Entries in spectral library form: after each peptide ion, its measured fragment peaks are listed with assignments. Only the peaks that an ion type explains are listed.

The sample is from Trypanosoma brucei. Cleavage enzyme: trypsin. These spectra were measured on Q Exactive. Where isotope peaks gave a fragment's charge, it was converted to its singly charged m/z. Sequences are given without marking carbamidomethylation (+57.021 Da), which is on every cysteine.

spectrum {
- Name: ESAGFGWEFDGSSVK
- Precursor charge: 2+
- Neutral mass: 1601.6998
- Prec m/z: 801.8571
peak_mz | I | annotation
102.0556 | 11 | a1+
120.0812 | 82 | immonium F
129.1026 | 73 | y1-H2O+
130.0867 | 7 | y1-NH3+
147.1131 | 36 | y1+
159.0918 | 38 | immonium W
177.1022 | 8 | GF-CO internal
199.0712 | 22 | b2-H2O+
205.0982 | 9 | GF internal
216.0980 | 9 | SAG internal
217.0797 | 7 | b2+
270.1091 | 35 | b3-H2O+
327.1310 | 33 | b4-H2O+
474.2038 | 6 | b5-H2O+
477.2685 | 39 | y5+
531.2195 | 6 | b6-H2O+
592.2960 | 6 | y6+
739.3584 | 43 | y7+
868.4130 | 40 | y8+
993.4130 | 5 | b9-H2O+
1054.4789 | 20 | y9+
1093.4974 | 9 | y10-H2O+
1111.5106 | 100 | y10+
}
Est. probability: 0.99